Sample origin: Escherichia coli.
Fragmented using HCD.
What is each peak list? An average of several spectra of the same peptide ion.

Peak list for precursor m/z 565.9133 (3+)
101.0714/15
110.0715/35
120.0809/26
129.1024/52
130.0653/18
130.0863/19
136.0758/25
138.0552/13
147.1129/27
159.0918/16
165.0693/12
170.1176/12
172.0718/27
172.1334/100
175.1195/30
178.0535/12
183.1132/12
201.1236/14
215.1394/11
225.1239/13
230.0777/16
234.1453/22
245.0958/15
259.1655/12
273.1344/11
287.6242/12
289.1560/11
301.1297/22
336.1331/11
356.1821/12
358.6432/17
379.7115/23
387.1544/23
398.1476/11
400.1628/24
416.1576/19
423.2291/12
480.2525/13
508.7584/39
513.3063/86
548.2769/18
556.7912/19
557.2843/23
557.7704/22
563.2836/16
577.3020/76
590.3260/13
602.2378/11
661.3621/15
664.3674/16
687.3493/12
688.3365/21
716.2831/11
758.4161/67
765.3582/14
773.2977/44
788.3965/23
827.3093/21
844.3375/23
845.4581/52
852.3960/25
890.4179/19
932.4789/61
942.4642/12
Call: HYDWNGAM[Oxidation]QPM[Oxidation]VSK
Match confidence: 0.99
Mods: oxidation on M8 and oxidation on M11
Elemental formula: C73H106N20O23S2
Monoisotopic mass: 1694.7181 Da
Protein: Penicillin-binding protein activator LpoB (lpoB, P0AB38)
Location: 77-90
Organism: Escherichia coli
Interpreted peaks: 101.0714 [Imm-Q] | 110.0715 [Imm-H] | 129.1024 [y1-18] | 130.0863 [y1-17] | 136.0758 [Imm-Y] | 147.1129 [y1] | 159.0918 [Imm-W] | 234.1453 [y2] | 273.1344 [a2] | 289.1560 [y5^2] | 301.1297 [b2] | 358.6432 [b5^2] | 387.1544 [b6^2] | 398.1476 [b3-18] | 416.1576 [b3] | 480.2525 [y4] | 513.3063 [y5-64] | 577.3020 [y5] | 602.2378 [b4] | 687.3493 [y6-18] | 688.3365 [y6-17] | 716.2831 [b5] | 773.2977 [b6] | 788.3965 [y7-64] | 827.3093 [b7-17] | 844.3375 [b7] | 852.3960 [y7]